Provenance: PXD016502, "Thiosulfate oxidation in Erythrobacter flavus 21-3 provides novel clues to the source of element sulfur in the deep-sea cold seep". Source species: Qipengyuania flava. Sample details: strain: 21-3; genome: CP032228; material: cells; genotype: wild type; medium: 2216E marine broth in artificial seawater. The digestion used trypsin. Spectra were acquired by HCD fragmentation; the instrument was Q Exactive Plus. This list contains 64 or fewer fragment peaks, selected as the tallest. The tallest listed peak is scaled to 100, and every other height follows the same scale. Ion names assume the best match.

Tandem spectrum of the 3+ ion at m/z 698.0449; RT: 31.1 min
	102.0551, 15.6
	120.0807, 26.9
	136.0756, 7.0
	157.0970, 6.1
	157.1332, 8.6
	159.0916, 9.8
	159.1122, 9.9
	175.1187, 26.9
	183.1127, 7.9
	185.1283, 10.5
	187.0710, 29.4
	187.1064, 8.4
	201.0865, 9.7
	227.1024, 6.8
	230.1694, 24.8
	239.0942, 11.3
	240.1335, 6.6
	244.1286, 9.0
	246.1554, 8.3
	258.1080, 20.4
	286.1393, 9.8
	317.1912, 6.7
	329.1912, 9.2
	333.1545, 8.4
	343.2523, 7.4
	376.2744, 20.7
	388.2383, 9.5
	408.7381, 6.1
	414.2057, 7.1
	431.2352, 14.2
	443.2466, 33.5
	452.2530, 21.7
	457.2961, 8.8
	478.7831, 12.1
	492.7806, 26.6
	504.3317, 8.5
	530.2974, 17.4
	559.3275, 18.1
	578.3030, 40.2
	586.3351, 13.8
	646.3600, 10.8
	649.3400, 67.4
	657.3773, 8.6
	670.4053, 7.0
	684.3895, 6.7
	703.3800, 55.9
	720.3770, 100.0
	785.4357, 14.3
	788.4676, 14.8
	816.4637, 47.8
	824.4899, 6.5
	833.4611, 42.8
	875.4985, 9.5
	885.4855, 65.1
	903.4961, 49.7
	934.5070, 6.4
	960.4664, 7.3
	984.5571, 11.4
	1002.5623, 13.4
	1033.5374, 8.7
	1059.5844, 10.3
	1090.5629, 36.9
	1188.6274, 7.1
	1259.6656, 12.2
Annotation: 102.06 [imm E]; 120.08 [imm F]; 157.10 [internal VG]; 157.13 [internal AL-CO]; 159.11 [internal SV-CO]; 175.12 [y_1]; 185.13 [internal AL]; 187.07 [internal GE]; 187.11 [internal SV]; 201.09 [internal EA]; 230.17 [intact tag]; 244.13 [internal SVG]; 246.16 [y_2]; 258.11 [internal GEA]; 286.14 [internal VGE]; 317.19 [y_3]; 333.15 [internal AFN]; 343.25 [b_1]; 414.21 [y_4-NH3]; 431.24 [y_4]; 559.33 [b_3]; 578.30 [y_5]; 646.36 [b_4]; 649.34 [y_6]; 703.38 [b_5]; 720.38 [y_7]; 788.47 [a_6]; 816.46 [b_6]; 833.46 [y_8]; 875.50 [a_7]; 885.49 [b_7-H2O]; 903.50 [b_7]; 984.56 [b_8-H2O]; 1002.56 [b_8]; 1033.54 [y_10]; 1059.58 [b_9]; 1090.56 [y_11]; 1188.63 [b_10]; 1259.67 [b_11]
Best candidate: [+229.1629]-LTDSGLSVGEALAAFNAAR
Match probability: 99%
Modified residues: a TMT 6/10/11-plex tag on the N-terminus
Chemical formula: C88[13C]4H151N24[15N]O30
Error: -1.6 ppm
Backbone bonds with an ion: 17 of 18
Stretches of unproven order: T2-D3